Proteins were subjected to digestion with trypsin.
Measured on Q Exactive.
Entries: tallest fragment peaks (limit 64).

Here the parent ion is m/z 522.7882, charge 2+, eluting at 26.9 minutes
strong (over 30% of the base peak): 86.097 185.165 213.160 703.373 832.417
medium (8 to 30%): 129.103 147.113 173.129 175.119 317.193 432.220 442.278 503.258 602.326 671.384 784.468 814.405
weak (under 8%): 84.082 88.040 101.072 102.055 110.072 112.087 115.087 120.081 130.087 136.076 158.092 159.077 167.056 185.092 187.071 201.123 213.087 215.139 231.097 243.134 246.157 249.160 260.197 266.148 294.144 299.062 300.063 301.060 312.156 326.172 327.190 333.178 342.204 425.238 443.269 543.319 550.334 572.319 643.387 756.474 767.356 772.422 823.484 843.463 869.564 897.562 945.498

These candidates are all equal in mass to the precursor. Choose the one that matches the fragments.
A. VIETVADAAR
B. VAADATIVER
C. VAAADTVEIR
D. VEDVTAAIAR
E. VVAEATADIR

Which one? A, VIETVADAAR.

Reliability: confident, 99%
Ion assignments:
mz,ion
86.097,immonium L/I
88.040,immonium D
102.055,immonium E
112.087,immonium R-NH3
158.092,y1-NH3
159.077,int(AD-CO)
173.129,int(TV-CO)
175.119,y1
185.165,a2
187.071,int(AD)
201.123,int(TV)
213.087,int(ET-H2O)
213.160,b2
215.139,int(IE-CO)
231.097,int(ET)
243.134,int(IE)
246.157,y2
317.193,y3
342.204,b3
425.238,b4-H2O
432.220,y4
503.258,y5
602.326,y6
703.373,y7
814.405,y8-H2O
832.417,y8
945.498,y9